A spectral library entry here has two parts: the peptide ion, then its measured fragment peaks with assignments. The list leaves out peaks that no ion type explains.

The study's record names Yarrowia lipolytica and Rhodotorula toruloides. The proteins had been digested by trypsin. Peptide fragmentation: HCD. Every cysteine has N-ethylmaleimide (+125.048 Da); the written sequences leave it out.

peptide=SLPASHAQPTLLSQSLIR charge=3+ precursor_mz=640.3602
m/z 171.112 intensité 1 PT-CO internal
m/z 173.128 intensité 50 a2
m/z 175.118 intensité 4 y1
m/z 181.097 intensité 2 PT-H2O internal
m/z 199.107 intensité 2 PT internal
m/z 201.123 intensité 12 b2
m/z 216.098 intensité 2 SQ internal
m/z 288.203 intensité 3 y2
m/z 294.181 intensité 1 PTL-H2O internal
m/z 299.688 intensité 1 y5-H2O++
m/z 312.192 intensité 1 PTL internal
m/z 352.209 intensité 2 y6++
m/z 393.188 intensité 3 PASH internal
m/z 401.287 intensité 2 y3
m/z 408.751 intensité 2 y7++
m/z 424.194 intensité 1 SHAQ internal
m/z 464.226 intensité 5 PASHA internal
m/z 486.749 intensité 3 b10-H2O++
m/z 488.319 intensité 10 y4
m/z 495.753 intensité 2 b10++
m/z 543.290 intensité 5 b11-H2O++
m/z 552.296 intensité 5 b11++
m/z 555.339 intensité 1 y10-H2O++
m/z 564.343 intensité 9 y10++
m/z 573.656 intensité 4 y16+++
m/z 592.284 intensité 18 PASHAQ internal
m/z 608.837 intensité 1 b12++
m/z 616.378 intensité 11 y5
m/z 634.353 intensité 1 precursor-H2O+++
m/z 664.340 intensité 1 b7
m/z 685.394 intensité 1 y6-H2O
m/z 686.384 intensité 2 y6-NH3
m/z 703.409 intensité 39 y6
m/z 732.419 intensité 3 y13++
m/z 774.387 intensité 1 b8-H2O
m/z 775.936 intensité 4 y14++
m/z 792.399 intensité 8 b8
m/z 798.481 intensité 1 y7-H2O
m/z 811.454 intensité 3 y15++
m/z 816.492 intensité 26 y7
m/z 850.975 intensité 9 y16-H2O++
m/z 859.980 intensité 100 y16++
m/z 929.575 intensité 11 y8
m/z 972.490 intensité 3 b10-H2O
m/z 990.497 intensité 2 b10
m/z 1030.622 intensité 3 y9
m/z 1085.568 intensité 2 b11-H2O
m/z 1103.582 intensité 6 b11
m/z 1109.668 intensité 2 y10-H2O
m/z 1127.676 intensité 22 y10
m/z 1216.667 intensité 1 b12
m/z 1255.733 intensité 6 y11
m/z 1326.771 intensité 4 y12
Probability correct: 99%

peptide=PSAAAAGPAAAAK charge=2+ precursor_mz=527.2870
m/z 115.086 intensité 3 AA-CO internal
m/z 129.102 intensité 5 y1-H2O
m/z 130.086 intensité 3 y1-NH3
m/z 131.081 intensité 2 SA-CO internal
m/z 143.081 intensité 3 AA internal
m/z 147.112 intensité 8 y1
m/z 157.097 intensité 31 a2
m/z 159.076 intensité 3 SA internal
m/z 167.081 intensité 20 b2-H2O
m/z 169.097 intensité 2 PA internal
m/z 185.092 intensité 45 b2
m/z 200.139 intensité 2 y2-H2O
m/z 212.102 intensité 1 SAA-H2O internal
m/z 214.118 intensité 4 AAA internal
m/z 218.150 intensité 9 y2
m/z 226.118 intensité 2 AGP internal
m/z 228.134 intensité 1 a3
m/z 230.113 intensité 4 SAA internal
m/z 238.118 intensité 43 b3-H2O
m/z 240.134 intensité 3 PAA internal
m/z 256.129 intensité 51 b3
m/z 271.139 intensité 1 AAAG internal
m/z 285.155 intensité 3 AAAA internal
m/z 289.187 intensité 12 y3
m/z 297.155 intensité 5 AAGP internal
m/z 299.171 intensité 15 a4
m/z 301.150 intensité 4 SAAA internal
m/z 309.155 intensité 8 b4-H2O
m/z 311.171 intensité 3 PAAA internal
m/z 327.166 intensité 50 b4
m/z 360.224 intensité 8 y4
m/z 370.208 intensité 13 a5
m/z 380.193 intensité 16 b5-H2O
m/z 382.209 intensité 3 PAAAA internal
m/z 398.203 intensité 29 b5
m/z 399.727 intensité 1 y10++
m/z 441.246 intensité 7 a6
m/z 451.230 intensité 7 b6-H2O
m/z 469.240 intensité 19 b6
m/z 508.252 intensité 3 b7-H2O
m/z 518.283 intensité 8 precursor-H2O++
m/z 585.335 intensité 86 y7
m/z 656.372 intensité 96 y8
m/z 694.351 intensité 5 b9
m/z 727.408 intensité 100 y9
m/z 747.376 intensité 1 b10-H2O
m/z 765.387 intensité 6 b10
m/z 798.445 intensité 65 y10
m/z 836.423 intensité 5 b11
m/z 869.481 intensité 83 y11
m/z 907.461 intensité 3 b12
m/z 938.503 intensité 7 y12-H2O
m/z 956.512 intensité 83 y12
Probability correct: 99%

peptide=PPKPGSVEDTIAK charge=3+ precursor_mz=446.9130
m/z 129.101 intensité 79 y1-H2O
m/z 130.085 intensité 19 y1-NH3
m/z 147.112 intensité 29 y1
m/z 155.080 intensité 3 PG internal
m/z 200.139 intensité 8 y2-H2O
m/z 201.122 intensité 5 y2-NH3
m/z 217.082 intensité 4 DT internal
m/z 218.149 intensité 36 y2
m/z 226.154 intensité 36 PK internal
m/z 273.654 intensité 9 b6-H2O++
m/z 323.203 intensité 11 b3
m/z 328.113 intensité 6 EDT-H2O internal
m/z 329.672 intensité 17 y6-H2O++
m/z 331.233 intensité 9 y3
m/z 332.196 intensité 4 b7++
m/z 346.122 intensité 8 EDT internal
m/z 396.714 intensité 5 b8++
m/z 432.281 intensité 19 y4
m/z 440.910 intensité 17 precursor-H2O+++
m/z 454.229 intensité 10 b9++
m/z 470.225 intensité 4 PGSVE internal
m/z 477.281 intensité 4 b5
m/z 495.749 intensité 12 b10-H2O++
m/z 499.758 intensité 4 y10-H2O++
m/z 504.754 intensité 16 b10++
m/z 508.767 intensité 36 y10++
m/z 546.303 intensité 11 b6-H2O
m/z 547.306 intensité 30 y5
m/z 561.293 intensité 5 b11++
m/z 564.311 intensité 11 b6
m/z 572.813 intensité 11 y11++
m/z 585.251 intensité 6 PGSVED internal
m/z 612.336 intensité 4 y12-H2O++
m/z 621.340 intensité 40 y12++
m/z 658.339 intensité 14 y6-H2O
m/z 663.378 intensité 5 b7
m/z 676.351 intensité 50 y6
m/z 775.419 intensité 7 y7
m/z 862.449 intensité 8 y8
m/z 907.454 intensité 7 b9
m/z 919.474 intensité 10 y9
m/z 990.485 intensité 10 b10-H2O
m/z 998.518 intensité 9 y10-H2O
m/z 1008.498 intensité 18 b10
m/z 1016.525 intensité 100 y10
Probability correct: 99%

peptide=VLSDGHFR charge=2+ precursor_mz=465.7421
m/z 110.070 intensité 5 imm. H
m/z 120.080 intensité 4 imm. F
m/z 173.128 intensité 2 LS-CO internal
m/z 175.118 intensité 7 y1
m/z 185.164 intensité 49 a2
m/z 201.123 intensité 5 LS internal
m/z 213.159 intensité 15 b2
m/z 316.149 intensité 3 y5++
m/z 322.187 intensité 3 y2
m/z 350.663 intensité 4 y6-H2O++
m/z 359.666 intensité 18 y6++
m/z 407.206 intensité 4 y7-H2O++
m/z 416.208 intensité 16 y7++
m/z 456.736 intensité 9 precursor-H2O++
m/z 516.267 intensité 21 y4
m/z 631.294 intensité 12 y5
m/z 700.315 intensité 3 y6-H2O
m/z 718.325 intensité 100 y6
m/z 831.407 intensité 15 y7
Probability correct: 99%

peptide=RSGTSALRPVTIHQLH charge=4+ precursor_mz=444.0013
m/z 110.070 intensité 70 imm. H
m/z 156.076 intensité 52 y1
m/z 251.149 intensité 5 y2-H2O
m/z 267.642 intensité 47 y4++
m/z 269.159 intensité 11 y2
m/z 301.160 intensité 4 b3
m/z 324.184 intensité 7 y5++
m/z 379.208 intensité 21 y3-H2O
m/z 380.192 intensité 17 y3-NH3
m/z 397.218 intensité 15 y3
m/z 402.208 intensité 7 b4
m/z 439.499 intensité 30 precursor-H2O++++
m/z 439.745 intensité 28 precursor-NH3++++
m/z 459.595 intensité 13 b13+++
m/z 463.762 intensité 4 b9++
m/z 471.229 intensité 5 b5-H2O
m/z 472.219 intensité 4 b5-NH3
m/z 472.770 intensité 7 y8++
m/z 489.243 intensité 9 b5
m/z 502.281 intensité 32 b14+++
m/z 513.296 intensité 41 b10++
m/z 534.278 intensité 45 y4
m/z 539.978 intensité 6 b15+++
m/z 541.811 intensité 31 y9-H2O++
m/z 554.814 intensité 43 b11-H2O++
m/z 560.275 intensité 8 b6
m/z 563.819 intensité 100 b11++
m/z 598.349 intensité 20 y10-H2O++
m/z 620.361 intensité 80 b12++
m/z 642.879 intensité 4 y11++
m/z 647.364 intensité 4 y5
m/z 686.396 intensité 5 y12++
m/z 688.891 intensité 33 b13++
Probability correct: 99%

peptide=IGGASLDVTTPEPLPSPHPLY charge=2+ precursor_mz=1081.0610
m/z 201.122 intensité 2 SL internal
m/z 211.143 intensité 4 PL internal
m/z 228.134 intensité 2 b3
m/z 235.119 intensité 3 PH internal
m/z 271.178 intensité 2 a4
m/z 299.170 intensité 4 b4
m/z 368.193 intensité 5 b5-H2O
m/z 386.204 intensité 6 b5
m/z 392.216 intensité 7 y3
m/z 419.204 intensité 5 PSPH internal
m/z 471.291 intensité 4 a6
m/z 481.276 intensité 3 b6-H2O
m/z 499.291 intensité 3 b6
m/z 596.305 intensité 6 b7-H2O
m/z 614.313 intensité 11 b7
m/z 626.330 intensité 8 y5
m/z 629.339 intensité 3 PLPSPH internal
m/z 685.385 intensité 4 a8
m/z 695.369 intensité 6 b8-H2O
m/z 713.381 intensité 7 b8
m/z 796.415 intensité 6 b9-H2O
m/z 810.414 intensité 25 y7
m/z 814.434 intensité 4 b9
m/z 879.456 intensité 7 y16-H2O++
m/z 897.469 intensité 12 b10-H2O
m/z 915.476 intensité 6 b10
m/z 1020.548 intensité 23 y9
m/z 1072.052 intensité 4 precursor-H2O++
m/z 1246.645 intensité 100 y11
m/z 1347.692 intensité 30 y12
m/z 1351.713 intensité 5 b14
m/z 1430.757 intensité 3 b15-H2O
m/z 1547.809 intensité 15 y14
m/z 1662.838 intensité 18 y15
m/z 1775.920 intensité 5 y16
Probability correct: 99%